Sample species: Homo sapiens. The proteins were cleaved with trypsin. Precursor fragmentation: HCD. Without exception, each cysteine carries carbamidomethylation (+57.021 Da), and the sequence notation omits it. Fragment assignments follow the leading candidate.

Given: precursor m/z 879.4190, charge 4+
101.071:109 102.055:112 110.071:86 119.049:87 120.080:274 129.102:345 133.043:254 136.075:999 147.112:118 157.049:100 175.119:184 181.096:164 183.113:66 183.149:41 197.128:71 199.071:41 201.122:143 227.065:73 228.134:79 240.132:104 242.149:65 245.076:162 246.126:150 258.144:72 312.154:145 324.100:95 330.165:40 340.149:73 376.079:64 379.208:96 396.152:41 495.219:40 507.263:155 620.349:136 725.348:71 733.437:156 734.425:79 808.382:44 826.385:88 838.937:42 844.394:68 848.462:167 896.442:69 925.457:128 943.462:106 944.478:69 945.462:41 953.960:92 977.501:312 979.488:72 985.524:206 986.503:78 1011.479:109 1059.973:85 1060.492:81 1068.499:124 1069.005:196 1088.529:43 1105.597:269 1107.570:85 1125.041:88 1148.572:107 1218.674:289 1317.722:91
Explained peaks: 136.075 -> immonium Y, 977.501 -> y8, 1218.674 -> y10, 120.080 -> immonium F, 1105.597 -> y9, 133.043 -> immonium C(cam), 1069.005 -> y18 2+ isotope, 175.119 -> y1, 848.462 -> y7, 245.076 -> b2, 733.437 -> y6, 507.263 -> y4, 201.122 -> int. TV, 620.349 -> y5, 925.457 -> b8-H2O, 1068.499 -> y18 2+, 102.055 -> a1, 1011.479 -> y17 2+, 101.071 -> immonium Q, 943.462 -> b8, 240.132 -> int. KE-H2O, 379.208 -> y3, 324.100 -> int. YC, 953.960 -> y16 2+, 1317.722 -> y11, 1125.041 -> y19 2+, 826.385 -> b7-H2O, 1059.973 -> y18-NH3 2+, 228.134 -> int. LN, 340.149 -> b3-H2O, 227.065 -> b2-H2O, 258.144 -> int. KE, 725.348 -> b6-H2O, 896.442 -> y15 2+, 844.394 -> b7, 183.113 -> int. TV-H2O, 242.149 -> int. IQ, 1088.529 -> b9-H2O, 838.937 -> y14 2+, 945.462 -> y16-NH3 2+, 330.165 -> a3
Peptide: EDIQKETVYCLNDDDETEVLKEDIIQGFR
Chance of being right: 99%
Not ruled out: none
Modifications: only the fixed ones
Elemental formula: C150H236N38O57S
Precursor error: +0.3 ppm
Intensity explained: 72%
Bond coverage: 19 of 28
Source protein: X-ray repair cross-complementing protein 5 (XRCC5, P13010)
Position in protein: 287-315